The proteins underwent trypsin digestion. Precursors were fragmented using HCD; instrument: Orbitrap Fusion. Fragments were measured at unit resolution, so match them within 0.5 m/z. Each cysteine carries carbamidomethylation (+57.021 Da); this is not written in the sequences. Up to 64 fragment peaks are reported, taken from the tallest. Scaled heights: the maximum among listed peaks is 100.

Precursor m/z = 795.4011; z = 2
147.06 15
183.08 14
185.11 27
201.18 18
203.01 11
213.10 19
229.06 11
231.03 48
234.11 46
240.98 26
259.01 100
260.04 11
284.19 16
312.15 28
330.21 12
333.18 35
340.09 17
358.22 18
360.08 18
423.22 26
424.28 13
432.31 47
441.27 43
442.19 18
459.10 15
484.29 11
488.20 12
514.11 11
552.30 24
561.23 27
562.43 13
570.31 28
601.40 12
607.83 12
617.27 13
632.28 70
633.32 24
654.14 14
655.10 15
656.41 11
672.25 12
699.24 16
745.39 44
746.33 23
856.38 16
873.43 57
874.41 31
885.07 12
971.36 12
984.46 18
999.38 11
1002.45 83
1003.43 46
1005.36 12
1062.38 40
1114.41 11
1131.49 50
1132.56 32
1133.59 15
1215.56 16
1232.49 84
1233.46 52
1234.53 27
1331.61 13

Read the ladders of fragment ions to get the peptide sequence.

The precursor sits at m/z 795.4011 with charge 2+, so the neutral mass is 1588.788 Da.

Reading the y ions from the C-terminus, with water plus a proton (19.018) as the start:
y1 147.06: +128.04 = K/Q
y2 234.11: +87.05 = S
y3 333.18: +99.07 = V
y4 432.31: +99.13 = V
y5 561.23: +128.92 = E
y6 632.28: +71.05 = A
y7 745.39: +113.11 = L/I
y8 873.43: +128.04 = K/Q
y9 1002.45: +129.02 = E
y10 1131.49: +129.04 = E
y11 1232.49: +101.00 = T
y12 1331.61: +99.12 = V
Last y ion to whole peptide (MH+): 258.18 = tentatively E + E

b ladder, starting at 1.007 for a proton, read from the N-terminus:
b2 259.01: +258.00 = tentatively E + E
b3 358.22: +99.21 = V
b4 459.10: +100.88 = T

The steps fix {258.00}VTEE(K/Q)LAEVVS(K/Q), where a mass stands for residues that they leave open. Leu and Ile weigh the same, so both are written L.

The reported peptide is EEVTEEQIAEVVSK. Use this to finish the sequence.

Gap 258.00 -> EE (258.085)
The peptide's calculated mass is 1588.783 Da.

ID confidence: 0.99
Peak labels: 147.06 [y(1) +K], 234.11 [y(2) +S], 333.18 [y(3) +V], 432.31 [y(4) +V], 561.23 [y(5) +E], 632.28 [y(6) +A], 745.39 [y(7) +I], 873.43 [y(8) +Q], 1002.45 [y(9) +E], 1131.49 [y(10) +E], 1232.49 [y(11) +T], 1331.61 [y(12) +V], 259.01 [b(2) +EE], 358.22 [b(3) +V], 459.10 [b(4) +T], 856.38 [y(8)-NH3], 984.46 [y(9)-H2O], 1215.56 [y(11)-NH3], 240.98 [b(2)-H2O], 340.09 [b(3)-H2O], 699.24 [b(6)-H2O], 231.03 [a(2)], 330.21 [a(3)], 633.32 [y(6) isotope], 746.33 [y(7) isotope], 874.41 [y(8) isotope], 1003.43 [y(9) isotope], 1132.56 [y(10) isotope], 1233.46 [y(11) isotope]